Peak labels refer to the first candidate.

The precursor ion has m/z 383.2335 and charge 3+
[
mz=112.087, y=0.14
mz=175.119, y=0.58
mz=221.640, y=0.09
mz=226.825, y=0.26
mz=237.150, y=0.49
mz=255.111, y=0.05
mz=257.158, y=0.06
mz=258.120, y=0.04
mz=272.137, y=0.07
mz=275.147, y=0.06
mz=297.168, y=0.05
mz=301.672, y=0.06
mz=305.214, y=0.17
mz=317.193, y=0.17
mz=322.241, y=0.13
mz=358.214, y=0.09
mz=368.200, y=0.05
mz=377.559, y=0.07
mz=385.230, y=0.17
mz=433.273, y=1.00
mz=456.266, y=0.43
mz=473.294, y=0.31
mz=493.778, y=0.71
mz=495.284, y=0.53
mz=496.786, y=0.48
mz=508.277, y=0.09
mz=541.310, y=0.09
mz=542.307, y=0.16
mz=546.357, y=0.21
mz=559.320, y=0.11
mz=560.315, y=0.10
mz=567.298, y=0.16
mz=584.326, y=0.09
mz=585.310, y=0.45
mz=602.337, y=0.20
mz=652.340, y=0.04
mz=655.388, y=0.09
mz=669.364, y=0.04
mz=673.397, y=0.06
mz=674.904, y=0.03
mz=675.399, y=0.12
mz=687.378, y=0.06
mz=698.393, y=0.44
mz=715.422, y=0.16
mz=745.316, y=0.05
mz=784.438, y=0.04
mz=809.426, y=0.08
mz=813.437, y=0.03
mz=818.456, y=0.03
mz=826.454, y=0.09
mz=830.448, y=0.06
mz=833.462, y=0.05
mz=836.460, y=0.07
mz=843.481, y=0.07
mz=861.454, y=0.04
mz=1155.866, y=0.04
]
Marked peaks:
112.087 imm(R-17)
175.119 y1
237.150 y4^2
301.672 y5^2
305.214 whole tag
358.214 y6^2
377.559 precursor-17^3
385.230 y3-17
433.273 b1
456.266 y4-17
473.294 y4
546.357 b2
584.326 y5-18
585.310 y5-17
602.337 y5
675.399 b3
698.393 y6-17
715.422 y6
Peptide candidates: {"[TMTpro]-QIEAARR": "95%"}
PTMs: a TMTpro tag on the N-terminus | Monoisotopic mass: 1146.6794 Da | Mass error: -0.6 ppm | Cleavages seen: 4 of 6 | Neutral mass: 1146.679 Da

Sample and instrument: The proteins underwent trypsin digestion. Which instrument? Orbitrap Fusion Lumos.